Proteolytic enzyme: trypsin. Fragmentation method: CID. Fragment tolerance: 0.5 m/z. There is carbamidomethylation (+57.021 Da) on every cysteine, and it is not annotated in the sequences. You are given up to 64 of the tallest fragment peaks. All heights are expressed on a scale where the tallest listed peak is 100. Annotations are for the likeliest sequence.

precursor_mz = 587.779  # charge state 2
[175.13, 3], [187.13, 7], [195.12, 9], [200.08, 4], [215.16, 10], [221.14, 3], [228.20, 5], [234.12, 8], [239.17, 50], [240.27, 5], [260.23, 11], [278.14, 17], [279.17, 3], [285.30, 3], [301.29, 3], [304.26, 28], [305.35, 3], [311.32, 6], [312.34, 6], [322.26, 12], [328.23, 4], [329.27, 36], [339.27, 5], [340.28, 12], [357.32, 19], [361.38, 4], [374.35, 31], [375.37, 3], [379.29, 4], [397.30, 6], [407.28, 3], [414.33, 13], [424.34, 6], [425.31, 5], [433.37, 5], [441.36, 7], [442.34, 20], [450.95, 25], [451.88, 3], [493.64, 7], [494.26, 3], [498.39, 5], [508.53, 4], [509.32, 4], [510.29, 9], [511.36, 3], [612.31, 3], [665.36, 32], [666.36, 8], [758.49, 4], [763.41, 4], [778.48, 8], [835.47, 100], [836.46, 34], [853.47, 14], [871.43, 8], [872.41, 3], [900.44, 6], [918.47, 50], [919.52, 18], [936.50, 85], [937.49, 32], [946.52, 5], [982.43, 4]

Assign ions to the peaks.
175.13: y1; 221.14: b2-H2O; 239.17: b2; 304.26: y2; 322.26: b3-H2O; 340.28: b3; 379.29: b4-H2O; 397.30: b4; 433.37: y3; 510.29: b5; 511.36: b5 isotope; 665.36: y5; 666.36: y5 isotope; 778.48: y6; 835.47: y7; 836.46: y7 isotope; 853.47: b8-H2O; 871.43: b8; 872.41: b8 isotope; 936.50: y8; 937.49: y8 isotope; 982.43: b9-H2O

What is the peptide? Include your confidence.
THTGITMEER (prob. 99%)

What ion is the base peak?
That's y7 at m/z 835.47, in other words the last 7 residues (GITMEER), charge 1+.

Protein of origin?
protein-glutamate O-methyltransferase (B9G79_05095, A0A1Z3N693, Bdellovibrio bacteriovorus), residues 22 to 31.

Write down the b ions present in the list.
b2, b3, b4, b5 and b8.

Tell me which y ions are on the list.
y1, y2, y3, y5, y6, y7 and y8.